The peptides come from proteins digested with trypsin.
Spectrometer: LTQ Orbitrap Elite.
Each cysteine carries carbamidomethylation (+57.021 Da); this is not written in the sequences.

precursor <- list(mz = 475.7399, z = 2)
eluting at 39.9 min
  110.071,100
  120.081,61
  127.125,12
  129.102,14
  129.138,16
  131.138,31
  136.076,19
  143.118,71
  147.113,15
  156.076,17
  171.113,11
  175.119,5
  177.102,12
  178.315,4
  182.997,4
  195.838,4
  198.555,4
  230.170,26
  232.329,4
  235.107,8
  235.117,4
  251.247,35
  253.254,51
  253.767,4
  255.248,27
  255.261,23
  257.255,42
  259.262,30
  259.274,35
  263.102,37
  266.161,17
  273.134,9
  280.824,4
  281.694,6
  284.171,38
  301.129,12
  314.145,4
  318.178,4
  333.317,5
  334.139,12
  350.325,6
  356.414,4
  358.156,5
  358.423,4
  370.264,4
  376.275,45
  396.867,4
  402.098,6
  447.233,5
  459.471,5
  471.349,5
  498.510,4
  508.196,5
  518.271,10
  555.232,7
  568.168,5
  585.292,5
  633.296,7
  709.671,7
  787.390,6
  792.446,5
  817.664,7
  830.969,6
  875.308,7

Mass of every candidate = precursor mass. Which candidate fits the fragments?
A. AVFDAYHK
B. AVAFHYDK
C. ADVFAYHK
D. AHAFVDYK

A. Count the b and y ions that match: 7 for A, 2 for B, 4 for C and 1 for D.

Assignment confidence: 98%
Fragment annotation: 110.071 (imm(H)); 143.118 (a_2+); 120.081 (imm(F)); 284.171 (y_2+); 136.076 (imm(Y)); 266.161 (y_2-H2O+); 147.113 (y_1+); 129.102 (y_1-H2O+); 334.139 (internal FDA); 171.113 (b_2+); 518.271 (y_4+); 633.296 (y_5+); 447.233 (y_3+); 318.178 (b_3+)